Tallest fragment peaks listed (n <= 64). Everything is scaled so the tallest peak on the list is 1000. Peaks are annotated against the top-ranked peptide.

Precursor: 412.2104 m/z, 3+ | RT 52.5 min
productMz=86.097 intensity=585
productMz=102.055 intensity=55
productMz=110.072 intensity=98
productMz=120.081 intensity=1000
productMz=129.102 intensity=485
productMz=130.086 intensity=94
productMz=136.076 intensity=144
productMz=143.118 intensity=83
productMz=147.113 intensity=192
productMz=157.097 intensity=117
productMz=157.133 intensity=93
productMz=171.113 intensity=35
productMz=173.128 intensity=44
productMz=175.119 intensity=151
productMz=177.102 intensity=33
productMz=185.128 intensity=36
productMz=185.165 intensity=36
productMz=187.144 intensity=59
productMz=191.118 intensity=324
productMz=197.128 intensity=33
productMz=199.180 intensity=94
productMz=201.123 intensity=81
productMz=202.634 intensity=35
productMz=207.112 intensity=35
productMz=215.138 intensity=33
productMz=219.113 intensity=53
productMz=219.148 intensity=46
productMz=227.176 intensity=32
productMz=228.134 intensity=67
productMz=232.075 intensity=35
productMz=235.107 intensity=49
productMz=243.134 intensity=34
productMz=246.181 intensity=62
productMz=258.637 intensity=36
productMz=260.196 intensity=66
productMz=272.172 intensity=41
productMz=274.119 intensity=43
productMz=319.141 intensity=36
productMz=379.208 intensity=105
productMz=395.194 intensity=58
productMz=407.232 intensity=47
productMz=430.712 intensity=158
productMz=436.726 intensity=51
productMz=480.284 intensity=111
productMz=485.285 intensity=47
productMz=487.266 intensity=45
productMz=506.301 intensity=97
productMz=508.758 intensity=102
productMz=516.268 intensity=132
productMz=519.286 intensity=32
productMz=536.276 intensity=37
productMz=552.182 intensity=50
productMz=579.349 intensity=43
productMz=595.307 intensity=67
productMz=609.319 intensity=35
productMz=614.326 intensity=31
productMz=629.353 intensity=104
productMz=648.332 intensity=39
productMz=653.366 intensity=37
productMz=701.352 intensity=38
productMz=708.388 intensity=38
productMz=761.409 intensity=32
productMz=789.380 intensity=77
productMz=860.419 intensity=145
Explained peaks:
- 175.119: y1
- 379.208: y3
- 516.268: y4
- 258.637: y4++
- 629.353: y5
- 789.380: y6
- 395.194: y6++
- 860.419: y7
- 430.712: y7++
- 508.758: y9++
- 219.113: b2
- 701.352: b7-H2O
- 191.118: a2
- 129.102: internal GV-CO
- 143.118: internal VA-CO
- 157.097: internal GV
- 171.113: internal VA
- 228.134: internal GVA
- 232.075: internal AC[Carbamidomethyl]
- 86.097: imm L/I
- 110.072: imm H
- 120.081: imm F
Putative peptide: AFGVAC[Carbamidomethyl]LHGFR, probability 99%
Mods: carbamidomethylation on C6; Calculated mass: 1233.6077 Da; Mass error: +1.4 ppm; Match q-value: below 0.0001; Measured neutral mass: 1233.609 Da; Order taken from the database: A1-F2, G3-V4, G9-F10

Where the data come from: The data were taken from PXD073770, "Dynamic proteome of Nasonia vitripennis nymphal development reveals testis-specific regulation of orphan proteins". Material from Nasonia vitripennis was analysed. The digest was prepared with trypsin. Instrument: Q Exactive HF.